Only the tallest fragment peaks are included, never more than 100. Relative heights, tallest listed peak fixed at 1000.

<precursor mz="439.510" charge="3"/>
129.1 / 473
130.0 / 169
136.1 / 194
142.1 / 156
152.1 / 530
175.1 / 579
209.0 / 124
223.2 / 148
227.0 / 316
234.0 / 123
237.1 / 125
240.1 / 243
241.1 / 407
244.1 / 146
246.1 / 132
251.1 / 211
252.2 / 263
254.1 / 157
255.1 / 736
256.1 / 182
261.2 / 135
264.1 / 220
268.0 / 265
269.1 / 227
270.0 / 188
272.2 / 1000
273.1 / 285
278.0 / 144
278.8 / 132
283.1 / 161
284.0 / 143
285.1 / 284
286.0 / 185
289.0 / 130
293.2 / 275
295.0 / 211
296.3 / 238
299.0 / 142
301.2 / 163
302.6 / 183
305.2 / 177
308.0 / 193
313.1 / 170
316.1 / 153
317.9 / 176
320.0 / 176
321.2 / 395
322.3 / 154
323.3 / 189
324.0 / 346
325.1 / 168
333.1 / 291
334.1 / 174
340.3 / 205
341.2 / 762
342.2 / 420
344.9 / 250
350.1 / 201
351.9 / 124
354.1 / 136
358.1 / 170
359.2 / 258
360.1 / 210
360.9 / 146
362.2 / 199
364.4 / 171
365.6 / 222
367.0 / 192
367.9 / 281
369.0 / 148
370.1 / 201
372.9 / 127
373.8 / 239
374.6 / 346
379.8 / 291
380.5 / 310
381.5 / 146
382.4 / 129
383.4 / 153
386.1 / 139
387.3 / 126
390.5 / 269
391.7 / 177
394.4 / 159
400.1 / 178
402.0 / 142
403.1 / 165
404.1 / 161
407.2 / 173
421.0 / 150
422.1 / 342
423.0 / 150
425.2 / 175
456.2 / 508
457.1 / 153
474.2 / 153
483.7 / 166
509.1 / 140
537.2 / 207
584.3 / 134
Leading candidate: SRS(+79.97)SHKDS(+79.97)PR
Confidence in the match: very low, 25%
Alternatives: SRSS(+79.97)HKDS(+79.97)PR - very low, 25%; SRS(+79.97)S(+79.97)HKDSPR - very low, 25%; S(+79.97)RSSHKDS(+79.97)PR - very low, 10%
The fragments leave the site open.
Protein match: U2 snRNP-associated SURP motif-containing protein (U2surp, Q6NV83) | Residues: 967-976 | Measured neutral mass: 1315.508 Da
Labelled peaks for the first candidate: y1 = 175.1, y2 = 272.2, b2 = 244.1, y3-H3PO4 = 341.2, y4-H3PO4 = 456.2, y4-H3PO4 M+1 = 457.1

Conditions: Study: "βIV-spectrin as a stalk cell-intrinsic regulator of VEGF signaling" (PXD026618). Source species: Mus musculus. Sample details: material: endothelial cells; extract: phosphopeptide enrichment, TiO2. Acquired on Orbitrap Fusion Lumos. MS2 resolution: low (0.5 m/z tolerance).